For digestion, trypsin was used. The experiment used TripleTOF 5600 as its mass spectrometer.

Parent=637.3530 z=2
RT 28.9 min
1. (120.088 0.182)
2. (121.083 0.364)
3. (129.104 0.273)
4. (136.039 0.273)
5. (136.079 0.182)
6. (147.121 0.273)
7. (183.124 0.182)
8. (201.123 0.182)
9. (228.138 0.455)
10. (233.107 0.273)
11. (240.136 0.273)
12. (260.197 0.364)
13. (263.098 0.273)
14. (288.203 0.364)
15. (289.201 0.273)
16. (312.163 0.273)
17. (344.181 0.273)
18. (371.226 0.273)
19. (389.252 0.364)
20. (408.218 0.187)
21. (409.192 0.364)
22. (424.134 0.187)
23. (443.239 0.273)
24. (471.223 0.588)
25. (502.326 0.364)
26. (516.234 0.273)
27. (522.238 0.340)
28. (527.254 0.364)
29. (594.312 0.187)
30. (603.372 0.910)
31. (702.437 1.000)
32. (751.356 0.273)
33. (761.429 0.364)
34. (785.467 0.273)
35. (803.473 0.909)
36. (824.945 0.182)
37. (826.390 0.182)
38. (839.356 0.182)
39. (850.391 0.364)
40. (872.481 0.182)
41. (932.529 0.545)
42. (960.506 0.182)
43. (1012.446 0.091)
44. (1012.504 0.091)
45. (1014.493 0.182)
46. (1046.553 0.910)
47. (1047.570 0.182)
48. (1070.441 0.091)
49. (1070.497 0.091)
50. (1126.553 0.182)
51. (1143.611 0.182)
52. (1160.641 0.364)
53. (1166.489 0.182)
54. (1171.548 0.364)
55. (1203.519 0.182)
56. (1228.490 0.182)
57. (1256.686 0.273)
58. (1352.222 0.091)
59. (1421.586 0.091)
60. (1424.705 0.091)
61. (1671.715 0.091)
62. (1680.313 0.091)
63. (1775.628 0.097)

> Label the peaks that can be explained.
y2 = 260.197, y4 = 502.326, y5 = 603.372, y6 = 702.437, y7 = 803.473, y8 = 932.529, y9 = 1046.553, b2 = 228.138, b4 = 471.223, b9 = 1014.493, y1-H2O = 129.104, y3-H2O = 371.226, y7-H2O = 785.467, y10-NH3 = 1143.611, int TIE = 344.181

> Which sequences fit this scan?
LNNETVTIELK
Assignment confidence: confident

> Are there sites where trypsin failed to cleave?
No site was missed.

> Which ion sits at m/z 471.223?
m/z 471.223, ion b4, the first 4 residues (LNNE), charge 1+.

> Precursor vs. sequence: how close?
We calculate m/z 637.3535, so the error is -0.9 ppm.

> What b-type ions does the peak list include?
b2, b4 and b9.